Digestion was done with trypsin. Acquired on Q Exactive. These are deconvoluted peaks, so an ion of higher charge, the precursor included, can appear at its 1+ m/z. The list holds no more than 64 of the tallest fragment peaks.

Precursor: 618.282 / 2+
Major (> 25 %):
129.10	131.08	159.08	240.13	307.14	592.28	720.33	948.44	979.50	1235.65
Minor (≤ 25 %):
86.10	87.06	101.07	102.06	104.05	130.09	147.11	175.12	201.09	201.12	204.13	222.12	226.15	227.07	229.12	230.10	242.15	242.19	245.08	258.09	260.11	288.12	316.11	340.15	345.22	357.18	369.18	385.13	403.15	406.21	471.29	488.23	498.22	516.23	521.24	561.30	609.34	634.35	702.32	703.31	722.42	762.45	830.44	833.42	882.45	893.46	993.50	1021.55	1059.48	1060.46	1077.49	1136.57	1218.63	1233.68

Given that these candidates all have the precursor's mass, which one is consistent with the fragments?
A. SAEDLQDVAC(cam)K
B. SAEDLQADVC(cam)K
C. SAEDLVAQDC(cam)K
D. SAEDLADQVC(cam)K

The answer is SAEDLQADVC(cam)K, option B.

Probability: 99%
Matched peaks: y1-H2O at 129.10, b2 at 159.08, a2 at 131.08, y5 at 592.28, y2 at 307.14, y6 at 720.33, y8 at 948.44, y7 at 833.42, y6-NH3 at 703.31, imm L/I at 86.10, y9 at 1077.49, b4 at 403.15, y4 at 521.24, y3 at 406.21, internal ED at 245.08, imm E at 102.06, b3 at 288.12, y1 at 147.11, a5 at 488.23, internal AED at 316.11, b5 at 516.23, y1-NH3 at 130.09, internal ED-H2O at 227.07, internal LQ at 242.15, b4-H2O at 385.13, y6-H2O at 702.32, imm Q at 101.07, internal AE at 201.09, internal DLQ at 357.18, y9-H2O at 1059.48, internal VC(cam) at 260.11, internal DL at 229.12, internal DL-CO at 201.12, b5-H2O at 498.22, y9-NH3 at 1060.46